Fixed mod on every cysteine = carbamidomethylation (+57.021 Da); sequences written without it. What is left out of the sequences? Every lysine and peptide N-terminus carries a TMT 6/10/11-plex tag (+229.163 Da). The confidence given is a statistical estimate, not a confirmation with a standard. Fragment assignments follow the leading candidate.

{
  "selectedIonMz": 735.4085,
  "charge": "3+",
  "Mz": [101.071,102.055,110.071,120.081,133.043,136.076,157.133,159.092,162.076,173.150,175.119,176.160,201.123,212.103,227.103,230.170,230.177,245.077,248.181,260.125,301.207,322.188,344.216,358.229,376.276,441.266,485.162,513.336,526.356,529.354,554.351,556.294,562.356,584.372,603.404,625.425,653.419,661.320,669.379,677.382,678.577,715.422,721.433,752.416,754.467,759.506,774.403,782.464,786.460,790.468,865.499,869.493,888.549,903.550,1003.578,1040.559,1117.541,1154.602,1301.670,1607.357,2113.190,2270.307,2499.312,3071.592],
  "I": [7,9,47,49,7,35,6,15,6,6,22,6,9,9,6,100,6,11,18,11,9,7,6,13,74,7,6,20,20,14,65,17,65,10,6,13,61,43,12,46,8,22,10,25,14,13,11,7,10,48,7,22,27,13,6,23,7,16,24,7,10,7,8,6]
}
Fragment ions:
m/z 120.08: Imm-F
m/z 159.09: Imm-W
m/z 201.12: internal VT
m/z 230.17: cleaved tag
m/z 301.21: b1
m/z 358.23: b2
m/z 376.28: y1
m/z 526.36: a4
m/z 554.35: b4
m/z 562.36: y2
m/z 625.43: a5
m/z 653.42: b5
m/z 677.38: y3
m/z 754.47: b6
m/z 790.47: y4
m/z 869.49: b7
m/z 903.55: y5
m/z 1040.56: b9
m/z 1154.60: b10
m/z 1301.67: b11
Proposed sequence: AGPVVTDNGNFILDWK
Estimated confidence: 0.99
Theoretical neutral mass: 2203.2043 Da | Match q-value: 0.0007 | Order not shown by the fragments: P3-V4, N8-G9

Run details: This sample is of Homo sapiens origin. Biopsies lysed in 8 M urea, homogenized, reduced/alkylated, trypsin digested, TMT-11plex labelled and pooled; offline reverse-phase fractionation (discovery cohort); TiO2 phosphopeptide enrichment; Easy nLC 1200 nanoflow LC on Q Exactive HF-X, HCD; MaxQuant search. Experimental condition: material: esophageal biopsy; multiplexed: Barrett's esophagus, paired adjacent normal and non-Barrett's control biopsies. The digestion used trypsin. Measurements were performed with Q Exactive HF-X as the instrument. The software merged each recognised isotope cluster into one peak at charge 1.